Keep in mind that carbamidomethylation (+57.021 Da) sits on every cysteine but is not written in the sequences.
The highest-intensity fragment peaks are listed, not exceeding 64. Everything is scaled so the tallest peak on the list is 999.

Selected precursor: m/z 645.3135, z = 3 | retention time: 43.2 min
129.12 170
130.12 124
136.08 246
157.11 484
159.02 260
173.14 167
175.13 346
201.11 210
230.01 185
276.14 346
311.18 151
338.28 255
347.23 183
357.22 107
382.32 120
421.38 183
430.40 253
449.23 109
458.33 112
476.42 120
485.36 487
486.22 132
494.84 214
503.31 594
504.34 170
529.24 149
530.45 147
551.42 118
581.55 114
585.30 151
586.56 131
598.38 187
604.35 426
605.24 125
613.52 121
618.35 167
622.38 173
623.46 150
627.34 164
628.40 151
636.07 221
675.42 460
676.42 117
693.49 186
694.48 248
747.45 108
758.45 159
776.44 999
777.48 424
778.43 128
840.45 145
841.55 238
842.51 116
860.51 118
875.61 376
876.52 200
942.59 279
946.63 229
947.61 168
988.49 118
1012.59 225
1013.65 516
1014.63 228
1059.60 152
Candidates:
- ISWGSGSGQQAVTATPSGDK, 90%
Modifications: none
Chemical formula: C81H128N24O31
Calculated mass: 1932.9177 Da
Explained intensity: 41%
Bond coverage: 7 of 19
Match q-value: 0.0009
Protein match: MIR domain-containing protein (TGME49_228630, S8GFY7)
Taxon: Toxoplasma gondii
Observed mass: 1932.919 Da
Order not fixed by the main ion series: I1-S2, W3-Q9, T13-A14, P16-K20
Marked peaks: 503.31 y5; 604.35 y6; 776.44 y8; 875.61 y9; 946.63 y10; 201.11 b2; 860.51 b9; 988.49 b10; 494.84 b10^2; 1059.60 b11; 758.45 y8-H2O; 173.14 a2; 338.28 y7^2 or b7^2; 675.42 y7 or b7; 159.02 imm(W); 504.34 y5 M+1; 605.24 y6 M+1; 777.48 y8 M+1; 876.52 y9 M+1; 947.61 y10 M+1

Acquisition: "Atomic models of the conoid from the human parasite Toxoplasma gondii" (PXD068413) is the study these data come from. The sample was taken from Toxoplasma gondii. Proteins were cut into peptides with trypsin. The data come from Orbitrap Eclipse. Fragments were measured at unit resolution, so match them within 0.5 m/z.